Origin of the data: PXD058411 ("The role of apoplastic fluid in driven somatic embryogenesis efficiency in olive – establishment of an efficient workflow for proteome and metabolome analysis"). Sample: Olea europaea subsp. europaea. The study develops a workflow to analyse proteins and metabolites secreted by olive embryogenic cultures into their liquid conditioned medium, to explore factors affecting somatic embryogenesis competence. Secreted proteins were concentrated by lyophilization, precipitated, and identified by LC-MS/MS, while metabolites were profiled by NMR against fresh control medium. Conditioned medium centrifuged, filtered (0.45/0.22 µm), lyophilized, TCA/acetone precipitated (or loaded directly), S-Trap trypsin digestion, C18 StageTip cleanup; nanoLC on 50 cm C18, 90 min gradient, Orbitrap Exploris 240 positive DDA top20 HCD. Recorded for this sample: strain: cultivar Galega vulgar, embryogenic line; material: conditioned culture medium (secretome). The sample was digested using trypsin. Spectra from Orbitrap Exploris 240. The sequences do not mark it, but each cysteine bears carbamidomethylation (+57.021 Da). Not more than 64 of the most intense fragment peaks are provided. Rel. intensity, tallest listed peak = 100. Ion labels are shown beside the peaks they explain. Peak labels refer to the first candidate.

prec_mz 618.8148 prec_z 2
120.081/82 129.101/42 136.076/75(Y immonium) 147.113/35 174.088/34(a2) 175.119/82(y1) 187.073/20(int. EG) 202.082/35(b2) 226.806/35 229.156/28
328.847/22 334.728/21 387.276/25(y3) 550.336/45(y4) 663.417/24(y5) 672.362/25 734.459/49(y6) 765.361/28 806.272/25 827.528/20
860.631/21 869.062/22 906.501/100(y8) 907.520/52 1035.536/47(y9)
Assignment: NSEGDALYVLR (confident)
Modifications: none | Chemical formula: C53H85N15O19 | Protein: Leucine-rich repeat 1-like (OLEA9_A053241, A0A8S0TVX9) | Location: 27-37 | Observed mass: 1235.615 Da | Residues whose order the peaks leave open: N1-S2, G4-D5, V9-L10